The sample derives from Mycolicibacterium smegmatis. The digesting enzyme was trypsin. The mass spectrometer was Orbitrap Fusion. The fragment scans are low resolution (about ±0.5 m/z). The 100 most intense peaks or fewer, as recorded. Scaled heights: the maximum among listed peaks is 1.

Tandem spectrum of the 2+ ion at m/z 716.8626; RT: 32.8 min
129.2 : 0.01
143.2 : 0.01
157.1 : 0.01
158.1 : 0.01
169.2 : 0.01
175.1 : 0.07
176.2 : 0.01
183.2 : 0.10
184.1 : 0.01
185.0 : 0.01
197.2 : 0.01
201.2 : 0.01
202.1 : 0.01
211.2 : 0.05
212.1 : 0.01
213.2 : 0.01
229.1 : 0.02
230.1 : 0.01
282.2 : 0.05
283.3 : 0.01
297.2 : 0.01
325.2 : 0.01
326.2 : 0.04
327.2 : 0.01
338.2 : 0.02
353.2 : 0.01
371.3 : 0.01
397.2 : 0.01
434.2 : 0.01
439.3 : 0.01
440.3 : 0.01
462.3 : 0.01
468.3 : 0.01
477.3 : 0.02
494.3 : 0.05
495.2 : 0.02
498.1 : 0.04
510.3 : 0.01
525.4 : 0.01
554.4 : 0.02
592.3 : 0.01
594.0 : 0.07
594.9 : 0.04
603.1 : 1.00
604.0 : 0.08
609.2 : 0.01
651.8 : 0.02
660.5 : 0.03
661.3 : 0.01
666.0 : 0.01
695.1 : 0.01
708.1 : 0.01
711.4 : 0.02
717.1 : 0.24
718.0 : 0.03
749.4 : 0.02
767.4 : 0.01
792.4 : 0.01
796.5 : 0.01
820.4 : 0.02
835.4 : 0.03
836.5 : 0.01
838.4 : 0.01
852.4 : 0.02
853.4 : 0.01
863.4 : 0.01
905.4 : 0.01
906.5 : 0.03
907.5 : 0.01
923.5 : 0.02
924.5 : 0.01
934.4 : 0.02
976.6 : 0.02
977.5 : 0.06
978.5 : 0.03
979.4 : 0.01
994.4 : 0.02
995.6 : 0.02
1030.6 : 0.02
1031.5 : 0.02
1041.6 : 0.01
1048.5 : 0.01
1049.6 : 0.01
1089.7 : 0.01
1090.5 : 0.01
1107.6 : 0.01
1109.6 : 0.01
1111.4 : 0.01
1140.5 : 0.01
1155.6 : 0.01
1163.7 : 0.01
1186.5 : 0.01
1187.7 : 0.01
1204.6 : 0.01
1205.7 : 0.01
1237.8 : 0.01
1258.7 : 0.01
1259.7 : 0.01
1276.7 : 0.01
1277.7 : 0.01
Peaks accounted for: y11²⁺ 603.1, y1 175.1, y11-H2O²⁺ 594.0, y9-NH3 977.5, b2-H2O 211.2, y3 494.3, b3 326.2, y12²⁺ 660.5, y8-NH3 906.5, y9-NH3 iso1 978.5, y7-NH3 835.4, y9 994.4, y7 852.4, y10²⁺ 554.4, y8 923.5, y3 iso1 495.2, y9 iso1 995.6, y7-NH3 iso1 836.5, y8-NH3 iso1 907.5, y8 iso1 924.5, y7 iso1 853.4
Candidate sequences:
1) IDPIAAGGEDYRR, confident, 99%
Modifications: none
Molecular formula: C61H97N19O21
Precursor error: +0.0 ppm
Explained intensity: 57%
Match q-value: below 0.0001
Protein match: Pyridine nucleotide-disulfide oxidoreductase dimerization region (gorA, I7G0D4)
Residues: 88-100
Precursor neutral mass: 1431.711 Da
Residues the ladder does not order: G7-D10, Y11-R12